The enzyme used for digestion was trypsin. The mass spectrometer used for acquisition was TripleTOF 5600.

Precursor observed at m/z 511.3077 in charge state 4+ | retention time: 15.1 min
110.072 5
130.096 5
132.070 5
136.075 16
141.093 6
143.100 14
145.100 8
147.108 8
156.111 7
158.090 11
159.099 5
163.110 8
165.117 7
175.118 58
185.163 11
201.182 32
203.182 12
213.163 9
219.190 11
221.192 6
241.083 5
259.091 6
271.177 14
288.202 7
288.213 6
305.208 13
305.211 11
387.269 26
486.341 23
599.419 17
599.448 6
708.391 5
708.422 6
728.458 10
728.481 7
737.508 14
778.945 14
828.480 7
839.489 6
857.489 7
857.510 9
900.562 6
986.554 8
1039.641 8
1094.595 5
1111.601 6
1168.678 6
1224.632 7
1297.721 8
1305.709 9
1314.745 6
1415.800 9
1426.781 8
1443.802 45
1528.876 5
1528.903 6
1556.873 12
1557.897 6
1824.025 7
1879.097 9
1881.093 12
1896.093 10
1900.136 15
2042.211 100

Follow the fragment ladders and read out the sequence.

Precursor (4+) at m/z 511.3077: neutral mass 2041.202 Da.

With water plus a proton (19.018) as the starting point, the y ladder from the C-terminus reads:
y1 175.118: +156.100 = R
y2 288.202: +113.084 = L/I
y3 387.269: +99.067 = V
y4 486.341: +99.072 = V
y5 599.419: +113.078 = L/I
y6 728.458: +129.039 = E
y7 857.510: +129.052 = E
y8 986.554: +129.044 = E
y10 1305.709: +319.155 = a gap (could be R + Y, in either order)
Beyond the last y ion, up to the whole peptide (MH+): 736.50 = K(+304.21) with the terminal +304.21

b-ion ladder, read starting at the N-terminus, from a single proton (1.007):
b1 737.508: +736.501 = K(+304.21) with the terminal +304.21
b2 900.562: +163.054 = Y
b 1314.745: +414.183 = an unresolved gap
b 1443.802: +129.057 = E
b 1556.873: +113.071 = L/I

Joining the ladders at b 900.562 and y 986.554: 156.10 = R

matched_peptide = (itraq8)-K(itraq8)YREEELVVLR; calculated_mass = 2041.215 Da. Caveat: nothing in these steps tells L from I.

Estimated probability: 99%
What each peak is: 136.08 -> imm Y, 158.09 -> y1-NH3+, 175.12 -> y1+, 241.08 -> int EE-H2O, 259.09 -> int EE, 271.18 -> y2-NH3+, 288.20 -> y2+, 305.21 -> whole tag, 387.27 -> y3+, 486.34 -> y4+, 599.42 -> y5+, 728.46 -> y6+, 737.51 -> b1+, 778.95 -> b7++, 828.48 -> b8++, 839.49 -> y7-H2O+, 857.51 -> y7+, 900.56 -> b2+, 986.55 -> y8+, 1039.64 -> b3-NH3+, 1168.68 -> b4-NH3+, 1297.72 -> b5-NH3+, 1305.71 -> y10+, 1314.75 -> b5+, 1415.80 -> a6+, 1426.78 -> b6-NH3+, 1443.80 -> b6+, 1556.87 -> b7+, 2042.21 -> p+